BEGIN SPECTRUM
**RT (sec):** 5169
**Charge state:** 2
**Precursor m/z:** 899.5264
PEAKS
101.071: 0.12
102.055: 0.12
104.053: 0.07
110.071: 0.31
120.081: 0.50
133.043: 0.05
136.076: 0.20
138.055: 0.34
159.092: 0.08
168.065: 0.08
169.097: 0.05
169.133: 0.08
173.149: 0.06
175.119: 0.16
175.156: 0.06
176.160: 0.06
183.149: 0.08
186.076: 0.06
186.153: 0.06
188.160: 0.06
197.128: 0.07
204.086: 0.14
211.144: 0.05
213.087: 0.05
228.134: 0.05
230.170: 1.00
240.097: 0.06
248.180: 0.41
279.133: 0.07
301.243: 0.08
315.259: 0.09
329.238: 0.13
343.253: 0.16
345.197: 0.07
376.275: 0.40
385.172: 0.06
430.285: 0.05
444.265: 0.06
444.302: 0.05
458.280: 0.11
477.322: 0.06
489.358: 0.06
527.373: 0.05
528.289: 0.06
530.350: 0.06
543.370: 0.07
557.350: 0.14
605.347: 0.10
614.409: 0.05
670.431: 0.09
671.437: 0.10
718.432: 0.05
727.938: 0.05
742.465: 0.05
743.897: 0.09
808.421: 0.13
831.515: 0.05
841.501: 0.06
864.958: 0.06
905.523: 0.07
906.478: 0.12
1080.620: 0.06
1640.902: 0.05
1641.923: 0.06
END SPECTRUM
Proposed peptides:
1) [TMT6plex]-VEFLLNTFQTK[TMT6plex]	near certain, 99%
Mods: a TMT 6/10/11-plex tag on the N-terminus and a TMT 6/10/11-plex tag on K11
Precursor error: -3.3 ppm
Explained intensity: 38%
Assignments: 101.07 [imm Q]; 102.06 [imm E]; 120.08 [imm F]; 230.17 [cleaved tag]; 301.24 [a1]; 329.24 [b1]; 376.28 [y1]; 430.29 [a2]; 458.28 [b2]; 477.32 [y2]; 605.35 [b3]; 718.43 [b4]; 831.52 [b5]; 1080.62 [y7]

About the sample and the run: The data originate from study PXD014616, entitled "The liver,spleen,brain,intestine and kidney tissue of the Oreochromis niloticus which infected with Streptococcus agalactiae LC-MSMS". In terms of species, the sample is from Oreochromis niloticus niloticus. Recorded for this sample: fraction: 10. The peptides come from proteins digested with trypsin. MS instrument: Q Exactive | fragmentation: HCD.